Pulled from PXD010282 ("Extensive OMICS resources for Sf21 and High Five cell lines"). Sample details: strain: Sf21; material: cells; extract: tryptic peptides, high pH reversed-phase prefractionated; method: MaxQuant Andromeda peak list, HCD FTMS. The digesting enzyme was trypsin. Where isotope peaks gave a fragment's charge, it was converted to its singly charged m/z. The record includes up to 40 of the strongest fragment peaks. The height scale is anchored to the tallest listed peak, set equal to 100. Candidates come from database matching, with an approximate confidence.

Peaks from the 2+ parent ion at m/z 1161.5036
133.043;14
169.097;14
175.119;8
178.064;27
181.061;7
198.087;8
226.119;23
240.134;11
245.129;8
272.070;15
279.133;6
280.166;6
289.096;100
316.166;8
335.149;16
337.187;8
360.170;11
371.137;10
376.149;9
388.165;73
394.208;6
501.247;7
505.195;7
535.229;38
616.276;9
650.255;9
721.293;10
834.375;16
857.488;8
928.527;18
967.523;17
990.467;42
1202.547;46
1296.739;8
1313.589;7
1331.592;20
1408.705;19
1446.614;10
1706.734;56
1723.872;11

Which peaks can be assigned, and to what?
y1: 175.119
y2: 335.149
y4: 535.229
y5: 650.255
y6: 721.293
y7: 834.375
y9: 990.467
y11: 1202.547
y12: 1331.592
y13: 1446.614
y15: 1706.734
b2: 289.096
b3: 388.165
b4: 501.247
b5: 616.276
y12-H2O: 1313.589
b2-NH3: 272.070
b3-NH3: 371.137
a1: 133.043
a3: 360.170
internal-DPY: 376.149
internal-PYDE: 505.195

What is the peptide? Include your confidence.
1) C(+57.02)QVLDPYDEPDGVLADAEC(+57.02)R - near certain

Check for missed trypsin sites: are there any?
Count: 0.

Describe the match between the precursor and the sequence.
The theoretical value, m/z 1161.5043, yields a relative error of -0.6 ppm.